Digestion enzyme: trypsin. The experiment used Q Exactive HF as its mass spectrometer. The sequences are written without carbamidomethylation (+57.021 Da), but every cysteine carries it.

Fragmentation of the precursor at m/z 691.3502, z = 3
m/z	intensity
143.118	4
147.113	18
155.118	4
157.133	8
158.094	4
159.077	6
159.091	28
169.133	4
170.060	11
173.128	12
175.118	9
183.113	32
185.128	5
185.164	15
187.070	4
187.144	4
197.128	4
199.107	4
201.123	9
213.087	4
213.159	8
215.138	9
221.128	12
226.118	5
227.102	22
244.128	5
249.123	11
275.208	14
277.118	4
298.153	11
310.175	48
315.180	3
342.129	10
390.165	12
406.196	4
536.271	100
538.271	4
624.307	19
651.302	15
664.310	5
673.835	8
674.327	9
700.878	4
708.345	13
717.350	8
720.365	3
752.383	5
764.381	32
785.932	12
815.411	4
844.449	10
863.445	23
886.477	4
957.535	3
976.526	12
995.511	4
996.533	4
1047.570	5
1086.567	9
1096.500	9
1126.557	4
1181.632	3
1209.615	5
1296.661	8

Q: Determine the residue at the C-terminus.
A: Lysine, symbol K.

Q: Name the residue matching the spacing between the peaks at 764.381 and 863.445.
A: The interval measures 99.064 and matches valine (V), residue mass 99.068.

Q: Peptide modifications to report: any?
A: Yes, this peptide carries oxidation on M6.

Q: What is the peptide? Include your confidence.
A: WKYELM(ox)GTALVIDPEYK
Estimated confidence: 99%
Not ruled out: none

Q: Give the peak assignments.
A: 536.271 y4; 310.175 y2; 764.381 y6; 159.091 imm(W); 863.445 y7; 227.102 internal PE; 147.113 y1; 651.302 y5; 185.164 internal LV-CO; 390.165 internal PEY; 976.526 y8; 298.153 b2-NH3; 342.129 internal DPE; 1096.500 b9; 213.159 internal LV; 157.133 internal AL-CO; 159.077 internal GT; 185.128 internal AL; 1209.615 b10; 1047.570 y9; 199.107 internal PE-CO; 406.196 internal YEL; 158.094 b2^2; 213.087 internal DP; 720.365 b5; 315.180 b2

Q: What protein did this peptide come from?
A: Uncharacterized protein (DPMN_141142, A0A9D4JJM3), residues 97 to 113.